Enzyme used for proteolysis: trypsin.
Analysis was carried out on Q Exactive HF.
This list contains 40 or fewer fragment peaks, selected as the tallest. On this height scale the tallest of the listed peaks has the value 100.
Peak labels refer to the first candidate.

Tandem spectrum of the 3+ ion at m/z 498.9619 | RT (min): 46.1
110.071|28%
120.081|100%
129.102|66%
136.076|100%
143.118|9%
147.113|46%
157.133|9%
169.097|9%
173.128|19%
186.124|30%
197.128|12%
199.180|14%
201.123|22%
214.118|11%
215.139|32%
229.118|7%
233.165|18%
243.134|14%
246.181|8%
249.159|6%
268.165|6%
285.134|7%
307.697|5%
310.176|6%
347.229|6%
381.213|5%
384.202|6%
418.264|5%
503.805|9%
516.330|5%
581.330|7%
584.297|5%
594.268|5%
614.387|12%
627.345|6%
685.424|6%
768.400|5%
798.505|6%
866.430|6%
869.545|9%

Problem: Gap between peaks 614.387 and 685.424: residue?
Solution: The gap comes to 71.037. The residue that fits is alanine (A), residue mass 71.037.

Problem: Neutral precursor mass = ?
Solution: Taking the proton mass 1.00728 off the m/z and then multiplying by 3 gives 1493.864 Da.

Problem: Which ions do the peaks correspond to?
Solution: y1 +K at 147.113 | y2 +V at 246.181 | y3 +T at 347.229 | y4 +A at 418.264 | y6 +PV at 614.387 | y6^2 at 307.697 | y7 +A at 685.424 | y8 +L at 798.505 | y9 +A at 869.545 | y10^2 +H at 503.805 | b2 +IE at 243.134 | y1-H2O at 129.102 | y4-NH3^2 at 201.123 | a2 at 215.139 | AP internal at 169.097 | PV internal at 197.128 | EV internal at 229.118 | APV internal at 268.165 | FH internal at 285.134 | VFH internal at 384.202 | imm. H at 110.071 | imm. F at 120.081

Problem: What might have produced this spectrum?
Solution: {"IEVFHALAPVATVK": "99%"}

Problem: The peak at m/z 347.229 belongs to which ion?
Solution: m/z 347.229, ion y3, the last 3 residues (TVK), charge 1+.

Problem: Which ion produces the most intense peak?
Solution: Ion: imm. F. m/z: 120.081. Corresponds to the immonium ion of phenylalanine.